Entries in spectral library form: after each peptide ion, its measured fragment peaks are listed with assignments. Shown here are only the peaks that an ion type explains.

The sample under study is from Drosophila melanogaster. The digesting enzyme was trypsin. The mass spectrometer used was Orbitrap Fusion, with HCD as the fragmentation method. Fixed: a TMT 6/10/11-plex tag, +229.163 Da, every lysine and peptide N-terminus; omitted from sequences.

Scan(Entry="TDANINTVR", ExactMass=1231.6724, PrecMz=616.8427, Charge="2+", peak_list={158.092: (11, "y1-NH3"), 175.119: (63, "y1"), 198.087: (6, "int NT-H2O"), 216.098: (7, "int NT"), 230.170: (41, "whole tag"), 257.161: (11, "y2-NH3"), 274.187: (11, "y2"), 303.223: (9, "a1"), 331.218: (12, "b1"), 375.235: (7, "y3"), 446.245: (50, "b2"), 472.252: (11, "y4-NH3"), 489.277: (7, "y4"), 517.282: (21, "b3"), 602.362: (7, "y5"), 603.331: (10, "a4"), 607.839: (11, "precursor-H2O++"), 631.325: (100, "b4"), 699.379: (6, "y6-NH3"), 716.412: (19, "y6"), 744.410: (40, "b5"), 787.443: (74, "y7"), 858.452: (33, "b6"), 902.470: (20, "y8"), 931.506: (6, "a7"), 941.490: (12, "b7-H2O"), 959.499: (16, "b7")})
Estimated confidence: confident, 99%

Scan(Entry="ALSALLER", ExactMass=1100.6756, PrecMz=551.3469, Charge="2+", peak_list={158.092: (10, "y1-NH3"), 175.119: (83, "y1"), 230.170: (46, "whole tag"), 243.134: (6, "int LE"), 272.160: (6, "int LSA"), 273.212: (16, "a1"), 287.135: (12, "y2-NH3"), 301.207: (30, "b1"), 304.161: (6, "y2"), 386.296: (6, "a2"), 400.219: (10, "y3-NH3"), 414.291: (17, "b2"), 417.245: (6, "y3"), 483.313: (5, "b3-H2O"), 501.323: (25, "b3"), 530.330: (7, "y4"), 542.339: (7, "precursor-H2O++"), 544.366: (10, "a4"), 554.349: (8, "b4-H2O"), 572.360: (89, "b4"), 601.367: (7, "y5"), 657.450: (10, "a5"), 685.444: (100, "b5"), 688.399: (21, "y6"), 798.529: (33, "b6"), 801.483: (27, "y7"), 927.571: (16, "b7")})
Estimated confidence: confident, 99%